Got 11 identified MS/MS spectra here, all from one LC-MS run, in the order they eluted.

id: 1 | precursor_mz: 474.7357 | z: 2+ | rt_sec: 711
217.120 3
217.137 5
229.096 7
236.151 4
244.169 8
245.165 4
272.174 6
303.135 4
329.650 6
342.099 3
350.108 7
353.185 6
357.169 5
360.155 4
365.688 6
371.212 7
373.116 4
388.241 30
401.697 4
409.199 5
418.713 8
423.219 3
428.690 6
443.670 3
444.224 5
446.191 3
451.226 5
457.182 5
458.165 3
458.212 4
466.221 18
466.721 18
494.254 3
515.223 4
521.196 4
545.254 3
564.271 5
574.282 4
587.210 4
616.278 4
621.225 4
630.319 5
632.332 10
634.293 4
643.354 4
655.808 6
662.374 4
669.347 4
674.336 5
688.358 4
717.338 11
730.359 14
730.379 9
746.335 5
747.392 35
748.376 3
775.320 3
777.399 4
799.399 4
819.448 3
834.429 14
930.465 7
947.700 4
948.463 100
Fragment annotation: 388.24 = y3, 747.39 = y6, 834.43 = y7, 371.21 = y3-NH3, 632.33 = y5-H2O, 730.36 = y6-NH3, 365.69 = y6-NH3²⁺, 409.20 = y7-NH3²⁺, 466.22 = precursor-NH3²⁺, 948.46 = precursor, 360.16 = internal PFD, 466.72 = precursor-NH3²⁺ M+1
Plausible peptides:
1. NSPFDGRR	0.90
Mods: none | Formula: C39H61N15O13 | Explained intensity: 52%

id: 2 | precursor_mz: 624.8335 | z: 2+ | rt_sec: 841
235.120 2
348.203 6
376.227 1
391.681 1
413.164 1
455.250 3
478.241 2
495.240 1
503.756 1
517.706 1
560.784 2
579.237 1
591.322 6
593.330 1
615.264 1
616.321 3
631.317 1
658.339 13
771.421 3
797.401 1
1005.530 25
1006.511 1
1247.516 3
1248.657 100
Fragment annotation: 658.34 = y6, 771.42 = y7, 1005.53 = y9, 560.78 = y10²⁺, 478.24 = b4, 591.32 = b5, 616.32 = precursor-NH3²⁺, 1248.66 = precursor, 348.20 = internal PHI, 413.16 = internal PADE, 631.32 = internal PHIPAD
Plausible peptides:
1. KDPHIPADEVK	0.90
Mods: none | Formula: C55H89N15O18 | Explained intensity: 89%

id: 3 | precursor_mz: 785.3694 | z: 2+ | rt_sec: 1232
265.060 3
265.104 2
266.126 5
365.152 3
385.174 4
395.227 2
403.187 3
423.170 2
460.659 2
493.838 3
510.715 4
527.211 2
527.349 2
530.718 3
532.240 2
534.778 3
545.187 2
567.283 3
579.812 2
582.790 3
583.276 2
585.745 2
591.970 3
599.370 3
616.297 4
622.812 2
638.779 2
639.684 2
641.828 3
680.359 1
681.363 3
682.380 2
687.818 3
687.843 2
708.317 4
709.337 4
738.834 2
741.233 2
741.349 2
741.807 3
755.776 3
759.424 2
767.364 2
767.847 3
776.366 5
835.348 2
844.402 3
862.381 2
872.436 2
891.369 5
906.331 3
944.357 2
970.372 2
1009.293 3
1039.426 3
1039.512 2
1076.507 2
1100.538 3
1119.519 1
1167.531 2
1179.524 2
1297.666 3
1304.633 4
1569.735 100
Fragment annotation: 395.23 = y3, 567.28 = y5, 680.36 = y6, 1167.53 = y11, 1304.63 = y12, 266.13 = b2, 403.19 = b3, 638.78 = b12²⁺, 708.32 = y13-NH3²⁺, 385.17 = b3-H2O, 776.37 = precursor-H2O²⁺, 1569.74 = precursor
Plausible peptides:
1. HQHEVGSDLGDTFK	0.90
Mods: none | Formula: C67H100N20O24 | Explained intensity: 51%

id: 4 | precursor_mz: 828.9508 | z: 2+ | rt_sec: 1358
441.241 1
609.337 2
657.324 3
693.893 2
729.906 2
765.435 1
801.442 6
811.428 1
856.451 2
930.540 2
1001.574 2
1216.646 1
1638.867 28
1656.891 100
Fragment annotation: 801.44 = y7, 1216.65 = y11, 693.89 = y13²⁺, 441.24 = b5, 657.32 = b7, 856.45 = b9, 1656.89 = precursor
Plausible peptides:
1. QAAGLSEAKPVSTIER	0.90
Mods: none | Formula: C70H121N21O25 | Explained intensity: 76%

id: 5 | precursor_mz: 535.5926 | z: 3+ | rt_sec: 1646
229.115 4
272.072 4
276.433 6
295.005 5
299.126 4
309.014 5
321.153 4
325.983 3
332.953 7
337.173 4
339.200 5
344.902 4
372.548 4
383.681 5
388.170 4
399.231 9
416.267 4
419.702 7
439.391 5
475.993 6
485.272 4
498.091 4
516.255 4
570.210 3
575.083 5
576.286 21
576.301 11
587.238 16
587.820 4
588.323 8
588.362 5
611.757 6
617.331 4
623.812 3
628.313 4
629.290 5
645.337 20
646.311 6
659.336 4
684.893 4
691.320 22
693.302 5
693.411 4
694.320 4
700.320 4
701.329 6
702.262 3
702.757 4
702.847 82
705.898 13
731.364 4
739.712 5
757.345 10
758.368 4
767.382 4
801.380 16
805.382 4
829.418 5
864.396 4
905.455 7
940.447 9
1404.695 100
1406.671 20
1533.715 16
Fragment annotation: 416.27 = y3, 576.29 = y4, 691.32 = y5, 905.46 = y7, 587.82 = y9²⁺, 645.34 = y10²⁺, 1404.70 = y11, 702.85 = y11²⁺, 1533.72 = y12, 767.38 = y12²⁺, 587.24 = b5, 700.32 = b6, 801.38 = b7, 399.23 = y3-NH3, 758.37 = y12-H2O²⁺, 570.21 = b5-NH3
Plausible peptides:
1. AEDDRITLDC(cam)QLR	0.99
Mods: carbamidomethylation on C10 | Formula: C64H109N21O25S | Explained intensity: 56%

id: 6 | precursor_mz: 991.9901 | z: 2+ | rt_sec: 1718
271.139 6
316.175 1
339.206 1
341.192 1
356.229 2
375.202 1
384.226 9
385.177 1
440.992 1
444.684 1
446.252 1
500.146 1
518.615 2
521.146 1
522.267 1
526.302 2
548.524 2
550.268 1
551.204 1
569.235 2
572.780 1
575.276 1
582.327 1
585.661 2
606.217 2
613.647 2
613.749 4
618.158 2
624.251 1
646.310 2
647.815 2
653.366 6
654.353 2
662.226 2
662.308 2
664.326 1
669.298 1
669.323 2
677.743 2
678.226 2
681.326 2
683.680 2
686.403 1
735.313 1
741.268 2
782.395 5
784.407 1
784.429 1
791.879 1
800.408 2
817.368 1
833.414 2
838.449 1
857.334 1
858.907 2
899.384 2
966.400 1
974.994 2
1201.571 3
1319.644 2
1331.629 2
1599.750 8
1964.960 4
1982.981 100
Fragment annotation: 375.20 = y3, 575.28 = y5, 646.31 = y6, 572.78 = y11²⁺, 1201.57 = y12, 1599.75 = y16, 271.14 = b3, 384.23 = b4, 582.33 = b6, 653.37 = b7, 782.40 = b8, 791.88 = y16-NH3²⁺, 1319.64 = b14-H2O, 356.23 = a4, 1982.98 = precursor
Plausible peptides:
1. AQALPTAEGPSQSVAEAAER	0.90
Mods: none | Formula: C82H135N25O32 | Explained intensity: 65%

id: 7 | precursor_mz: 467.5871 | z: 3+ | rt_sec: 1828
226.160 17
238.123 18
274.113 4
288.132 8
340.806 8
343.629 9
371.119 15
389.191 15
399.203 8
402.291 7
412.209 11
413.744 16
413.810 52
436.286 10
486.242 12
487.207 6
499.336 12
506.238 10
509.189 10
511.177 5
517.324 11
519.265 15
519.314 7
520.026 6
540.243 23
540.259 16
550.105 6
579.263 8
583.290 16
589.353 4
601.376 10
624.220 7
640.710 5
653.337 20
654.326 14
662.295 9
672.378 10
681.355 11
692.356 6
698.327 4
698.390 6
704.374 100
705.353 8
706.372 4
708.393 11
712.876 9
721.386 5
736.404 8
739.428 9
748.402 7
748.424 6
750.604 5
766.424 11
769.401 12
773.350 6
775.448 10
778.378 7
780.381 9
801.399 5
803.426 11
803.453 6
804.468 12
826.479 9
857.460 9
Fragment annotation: 748.42 = y6, 540.26 = b5, 653.34 = b6, 766.42 = b7, 748.40 = b7-H2O
Plausible peptides:
1. RPNGDLLIYDPK	0.90
Mods: none | Formula: C63H101N17O19 | Explained intensity: 8%

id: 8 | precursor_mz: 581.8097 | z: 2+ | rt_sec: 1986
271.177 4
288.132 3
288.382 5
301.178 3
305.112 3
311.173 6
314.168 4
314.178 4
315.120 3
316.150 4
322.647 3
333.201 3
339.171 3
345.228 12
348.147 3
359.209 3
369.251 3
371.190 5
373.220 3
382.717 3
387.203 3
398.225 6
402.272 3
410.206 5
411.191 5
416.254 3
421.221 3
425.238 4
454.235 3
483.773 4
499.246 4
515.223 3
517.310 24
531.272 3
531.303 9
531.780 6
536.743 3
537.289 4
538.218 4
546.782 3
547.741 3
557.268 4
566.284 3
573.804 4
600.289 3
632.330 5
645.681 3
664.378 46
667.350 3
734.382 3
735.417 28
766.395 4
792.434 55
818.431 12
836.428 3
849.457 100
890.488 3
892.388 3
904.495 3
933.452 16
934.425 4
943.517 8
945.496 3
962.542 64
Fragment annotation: 345.23 = y3, 517.31 = y5, 664.38 = y6, 735.42 = y7, 792.43 = y8, 849.46 = y9, 425.24 = y9²⁺, 962.54 = y10, 314.17 = b3, 371.19 = b4, 499.25 = b6, 359.21 = y7-H2O²⁺, 537.29 = y11-H2O²⁺, 410.21 = b5-H2O
Plausible peptides:
1. AELGGAFATVAR	0.90
Mods: none | Formula: C51H83N15O16 | Explained intensity: 64%

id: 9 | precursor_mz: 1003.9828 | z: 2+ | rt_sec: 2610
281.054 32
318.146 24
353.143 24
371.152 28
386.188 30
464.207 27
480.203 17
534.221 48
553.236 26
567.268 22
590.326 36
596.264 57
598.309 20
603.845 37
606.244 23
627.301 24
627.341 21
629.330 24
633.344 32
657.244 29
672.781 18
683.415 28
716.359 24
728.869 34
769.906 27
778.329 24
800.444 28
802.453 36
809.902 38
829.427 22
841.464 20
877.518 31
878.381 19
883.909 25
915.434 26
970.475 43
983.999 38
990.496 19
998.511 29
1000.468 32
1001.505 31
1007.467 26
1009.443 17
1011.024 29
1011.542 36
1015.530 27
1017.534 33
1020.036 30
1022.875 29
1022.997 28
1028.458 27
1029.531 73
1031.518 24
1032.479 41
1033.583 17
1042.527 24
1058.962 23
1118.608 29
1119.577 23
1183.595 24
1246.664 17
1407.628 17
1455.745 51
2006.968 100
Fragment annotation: 629.33 = y5, 716.36 = y6, 829.43 = y7, 1029.53 = y9, 1455.75 = y13, 809.90 = y14²⁺, 778.33 = b7, 371.15 = b4-H2O, 534.22 = b5-H2O, 2006.97 = precursor
Plausible peptides:
1. AESTYPESLAELSPEDLR	0.90
Mods: none | Formula: C86H135N21O34 | Explained intensity: 22%

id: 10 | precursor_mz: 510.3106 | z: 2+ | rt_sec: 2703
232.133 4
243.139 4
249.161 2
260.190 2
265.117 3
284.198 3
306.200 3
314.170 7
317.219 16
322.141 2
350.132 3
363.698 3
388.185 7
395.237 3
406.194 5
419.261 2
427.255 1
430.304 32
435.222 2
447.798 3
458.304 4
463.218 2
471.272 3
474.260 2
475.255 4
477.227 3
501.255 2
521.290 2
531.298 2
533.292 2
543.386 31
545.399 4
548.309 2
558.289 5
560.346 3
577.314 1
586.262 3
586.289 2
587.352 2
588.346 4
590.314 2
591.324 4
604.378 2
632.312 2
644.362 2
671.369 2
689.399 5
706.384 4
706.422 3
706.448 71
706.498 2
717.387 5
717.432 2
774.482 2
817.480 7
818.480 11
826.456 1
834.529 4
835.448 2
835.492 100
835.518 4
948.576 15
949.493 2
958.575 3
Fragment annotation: 317.22 = y3, 430.30 = y4, 543.39 = y5, 706.45 = y6, 835.49 = y7, 948.58 = y8, 314.17 = b3, 477.23 = b4, 590.31 = b5, 817.48 = y7-H2O, 284.20 = internal LLG, 388.19 = internal LEY-H2O, 406.19 = internal LEY
Plausible peptides:
1. ALEYLLGLK	0.99
Mods: none | Formula: C49H82N10O13 | Explained intensity: 66%

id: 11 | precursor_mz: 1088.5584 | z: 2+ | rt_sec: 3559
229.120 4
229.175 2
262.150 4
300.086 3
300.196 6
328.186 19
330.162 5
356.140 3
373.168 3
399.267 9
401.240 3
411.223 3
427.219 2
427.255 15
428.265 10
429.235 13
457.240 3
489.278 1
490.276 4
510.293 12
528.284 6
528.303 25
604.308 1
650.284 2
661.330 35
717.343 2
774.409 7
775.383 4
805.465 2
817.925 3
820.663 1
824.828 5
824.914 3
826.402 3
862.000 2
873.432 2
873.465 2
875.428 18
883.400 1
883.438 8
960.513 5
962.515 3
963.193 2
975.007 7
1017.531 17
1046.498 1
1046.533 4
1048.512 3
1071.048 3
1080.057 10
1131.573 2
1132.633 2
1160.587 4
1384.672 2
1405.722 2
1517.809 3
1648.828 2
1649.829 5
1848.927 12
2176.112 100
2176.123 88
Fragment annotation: 262.15 = y2, 489.28 = y4, 604.31 = y5, 661.33 = y6, 774.41 = y7, 873.47 = y8, 960.51 = y9, 1017.53 = y10, 1648.83 = y15, 824.91 = y15²⁺, 875.43 = y16²⁺, 1848.93 = y17, 229.12 = b2, 328.19 = b3, 427.26 = b4, 528.30 = b5, 883.44 = b8, 1046.50 = b9, 510.29 = b5-H2O, 300.20 = a3, 1080.06 = precursor-NH3²⁺, 2176.11 = precursor, 427.22 = internal VTPE, 429.24 = internal EVVT
Plausible peptides:
1. VEVVTPEEYLGSVIGDLNSR	0.99
Mods: none | Formula: C95H154N24O34 | Explained intensity: 61%

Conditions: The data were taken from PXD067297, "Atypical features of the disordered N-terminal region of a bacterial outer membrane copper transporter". The analysed material came from Caulobacter vibrioides NA1000. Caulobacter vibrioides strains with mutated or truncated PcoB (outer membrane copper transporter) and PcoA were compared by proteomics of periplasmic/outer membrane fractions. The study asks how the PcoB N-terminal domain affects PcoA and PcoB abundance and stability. The sample: strain: NA1000; medium: PYE. Protein digestion was performed with trypsin. The instrument used was timsTOF Pro.